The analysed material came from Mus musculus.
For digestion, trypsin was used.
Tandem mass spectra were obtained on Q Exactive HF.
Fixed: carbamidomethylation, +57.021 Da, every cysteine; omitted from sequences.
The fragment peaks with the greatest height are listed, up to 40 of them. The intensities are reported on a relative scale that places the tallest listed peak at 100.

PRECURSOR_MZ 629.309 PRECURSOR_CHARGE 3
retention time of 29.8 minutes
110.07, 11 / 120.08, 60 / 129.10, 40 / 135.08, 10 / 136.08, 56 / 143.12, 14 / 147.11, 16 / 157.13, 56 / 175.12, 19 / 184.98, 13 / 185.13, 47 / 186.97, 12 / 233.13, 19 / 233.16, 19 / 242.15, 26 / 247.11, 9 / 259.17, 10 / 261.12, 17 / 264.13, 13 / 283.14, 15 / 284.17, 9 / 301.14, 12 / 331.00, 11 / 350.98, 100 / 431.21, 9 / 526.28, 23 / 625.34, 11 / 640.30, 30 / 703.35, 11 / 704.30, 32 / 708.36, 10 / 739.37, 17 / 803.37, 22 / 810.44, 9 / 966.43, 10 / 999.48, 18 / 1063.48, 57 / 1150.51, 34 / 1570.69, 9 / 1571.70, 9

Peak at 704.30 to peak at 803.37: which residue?
The two peaks differ by 99.07; this matches valine (V), residue mass 99.07.

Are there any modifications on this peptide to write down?
Yes. On the peptide: oxidation on M14.

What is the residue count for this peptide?
It contains 16 residues.

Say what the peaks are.
y1 = 147.11, y2 = 284.17, y3 = 431.21, y6 = 704.30, y7 = 803.37, y8 = 966.43, y9 = 1063.48, y10 = 1150.51, b2 = 185.13, y1-H2O = 129.10, y6-CH4SO = 640.30, y7-CH4SO = 739.37, y13-H2O = 1570.69, y13-NH3 = 1571.70, a2 = 157.13, int(PY-CO) = 233.13, int(IQ) = 242.15, int(PY) = 261.12, imm. H = 110.07, imm. F = 120.08, imm. Y = 136.08

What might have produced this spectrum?
* ALIQYFSPYVSADM(ox)HK - 99%

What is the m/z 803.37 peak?
m/z 803.37 corresponds to y7, i.e. the last 7 residues (VSADMHK), charge 1+.

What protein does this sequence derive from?
COP9 signalosome complex subunit 1 (Gps1, Q99LD4), residues 353 to 368.